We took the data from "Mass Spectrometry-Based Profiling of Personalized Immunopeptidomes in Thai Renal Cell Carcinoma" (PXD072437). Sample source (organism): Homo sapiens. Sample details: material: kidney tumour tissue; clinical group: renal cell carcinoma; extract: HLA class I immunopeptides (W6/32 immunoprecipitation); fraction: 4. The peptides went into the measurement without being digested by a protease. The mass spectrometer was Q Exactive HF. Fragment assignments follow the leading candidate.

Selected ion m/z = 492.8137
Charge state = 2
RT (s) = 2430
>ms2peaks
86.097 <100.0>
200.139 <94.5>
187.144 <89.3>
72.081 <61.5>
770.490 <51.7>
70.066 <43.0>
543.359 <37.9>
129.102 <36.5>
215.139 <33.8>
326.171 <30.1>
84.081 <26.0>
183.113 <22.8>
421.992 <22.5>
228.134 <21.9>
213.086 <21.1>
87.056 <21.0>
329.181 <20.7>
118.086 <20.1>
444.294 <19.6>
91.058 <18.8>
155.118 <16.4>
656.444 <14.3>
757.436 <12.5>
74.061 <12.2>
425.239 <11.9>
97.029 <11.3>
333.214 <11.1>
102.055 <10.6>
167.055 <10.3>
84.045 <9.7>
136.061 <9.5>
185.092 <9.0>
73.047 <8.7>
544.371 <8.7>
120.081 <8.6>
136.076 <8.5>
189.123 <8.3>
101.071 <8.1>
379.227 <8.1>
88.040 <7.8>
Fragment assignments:
  444.294 y4
  543.359 y5 +V
  656.444 y6 +I
  770.490 y7 +N
  215.139 b2 +TL
  329.181 b3 +N
  425.239 b4-NH3
  74.061 a1
  187.144 a2
  200.139 int LN-CO
  228.134 int LN
  72.081 immonium V
  86.097 immonium L/I
  87.056 immonium N
What it could be:
1. TLNIVLVGR 98%
PTMs: none | Molecular formula: C44H81N13O12 | Theoretical neutral mass: 983.6128 Da | Intensity explained: 59% | Cleavages seen: 4 of 8 | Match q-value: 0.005 | From protein: GTPase IMAP family member 8 (GIMAP8, Q8ND71) | Residues: 438-446 | Taxon: Homo sapiens | Observed mass: 983.613 Da